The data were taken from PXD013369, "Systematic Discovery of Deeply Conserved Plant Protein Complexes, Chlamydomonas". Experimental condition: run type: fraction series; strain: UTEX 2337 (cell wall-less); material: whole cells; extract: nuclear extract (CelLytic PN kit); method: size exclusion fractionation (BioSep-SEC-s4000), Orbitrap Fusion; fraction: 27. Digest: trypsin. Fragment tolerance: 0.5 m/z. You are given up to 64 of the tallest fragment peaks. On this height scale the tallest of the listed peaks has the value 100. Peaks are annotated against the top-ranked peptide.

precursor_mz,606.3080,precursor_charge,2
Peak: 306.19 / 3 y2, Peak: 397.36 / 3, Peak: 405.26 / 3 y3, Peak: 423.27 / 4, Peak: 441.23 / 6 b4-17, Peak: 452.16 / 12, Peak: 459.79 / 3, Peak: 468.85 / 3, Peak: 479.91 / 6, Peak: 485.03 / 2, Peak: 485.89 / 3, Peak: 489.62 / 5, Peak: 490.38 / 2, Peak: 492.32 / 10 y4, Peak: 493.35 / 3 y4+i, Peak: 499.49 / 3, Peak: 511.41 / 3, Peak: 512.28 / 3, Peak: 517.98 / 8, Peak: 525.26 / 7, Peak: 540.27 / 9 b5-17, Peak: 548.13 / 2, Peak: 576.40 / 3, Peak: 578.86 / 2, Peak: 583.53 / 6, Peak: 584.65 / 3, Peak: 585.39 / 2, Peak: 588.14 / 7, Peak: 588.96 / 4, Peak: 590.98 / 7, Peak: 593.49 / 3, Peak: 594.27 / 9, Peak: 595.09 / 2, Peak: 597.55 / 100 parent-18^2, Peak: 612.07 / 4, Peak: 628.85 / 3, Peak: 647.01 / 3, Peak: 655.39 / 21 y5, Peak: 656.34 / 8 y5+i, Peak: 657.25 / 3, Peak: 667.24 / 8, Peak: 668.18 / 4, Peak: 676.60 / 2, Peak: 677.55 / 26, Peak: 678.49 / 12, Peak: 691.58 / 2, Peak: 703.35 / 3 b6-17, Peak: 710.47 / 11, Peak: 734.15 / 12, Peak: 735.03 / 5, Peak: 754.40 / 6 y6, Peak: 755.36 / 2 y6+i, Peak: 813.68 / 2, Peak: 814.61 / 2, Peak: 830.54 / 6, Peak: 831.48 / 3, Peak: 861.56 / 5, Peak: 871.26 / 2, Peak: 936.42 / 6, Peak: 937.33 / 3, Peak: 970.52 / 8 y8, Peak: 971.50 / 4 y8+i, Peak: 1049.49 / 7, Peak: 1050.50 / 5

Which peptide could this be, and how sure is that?
QLSEVYSVMR
Estimated confidence: 99%

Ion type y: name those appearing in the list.
y2, y3, y4, y5, y6 and y8.

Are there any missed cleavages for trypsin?
Count: 0.

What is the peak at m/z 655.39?
The ion y5 accounts for m/z 655.39: the last 5 residues (YSVMR), charge 1+.

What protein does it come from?
Eukaryotic translation initiation factor 3 subunit A (CHLRE_13g564250v5, A0A2K3CZ51), residues 468 to 477.